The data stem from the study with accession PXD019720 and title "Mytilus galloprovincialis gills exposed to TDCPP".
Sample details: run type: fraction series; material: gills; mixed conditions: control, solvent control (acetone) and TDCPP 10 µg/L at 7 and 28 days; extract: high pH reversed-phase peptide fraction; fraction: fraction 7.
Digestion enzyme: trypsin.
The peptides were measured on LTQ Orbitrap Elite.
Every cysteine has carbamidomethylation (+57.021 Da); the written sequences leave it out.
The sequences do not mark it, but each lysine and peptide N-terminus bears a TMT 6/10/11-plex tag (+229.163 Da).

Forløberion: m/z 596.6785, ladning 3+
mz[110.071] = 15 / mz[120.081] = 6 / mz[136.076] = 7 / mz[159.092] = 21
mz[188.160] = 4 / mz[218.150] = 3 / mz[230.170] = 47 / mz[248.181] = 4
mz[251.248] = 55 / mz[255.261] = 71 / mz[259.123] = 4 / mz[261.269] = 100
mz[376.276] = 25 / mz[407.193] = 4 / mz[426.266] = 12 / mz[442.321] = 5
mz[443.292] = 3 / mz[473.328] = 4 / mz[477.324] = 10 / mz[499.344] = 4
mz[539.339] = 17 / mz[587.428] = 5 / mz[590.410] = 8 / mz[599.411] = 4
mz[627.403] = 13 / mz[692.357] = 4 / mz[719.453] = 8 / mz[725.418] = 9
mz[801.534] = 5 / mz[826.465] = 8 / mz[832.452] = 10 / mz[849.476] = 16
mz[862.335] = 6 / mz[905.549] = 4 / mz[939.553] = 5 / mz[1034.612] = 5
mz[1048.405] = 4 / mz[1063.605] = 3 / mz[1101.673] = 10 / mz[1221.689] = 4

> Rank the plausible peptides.
GRPPPDITWYK (99%)

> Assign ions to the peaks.
230.170 = tag ion | 376.276 = y1 | 159.092 = Imm-W | 539.339 = y2 | 849.476 = b6 | 426.266 = b2-NH3 | 832.452 = b6-NH3 | 725.418 = y3 | 826.465 = y4 | 136.076 = Imm-Y | 939.553 = y5 | 407.193 = internal-PPPD | 443.292 = b2 | 1063.605 = b8

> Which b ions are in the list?
b2, b6 and b8.

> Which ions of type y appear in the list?
y1, y2, y3, y4 and y5.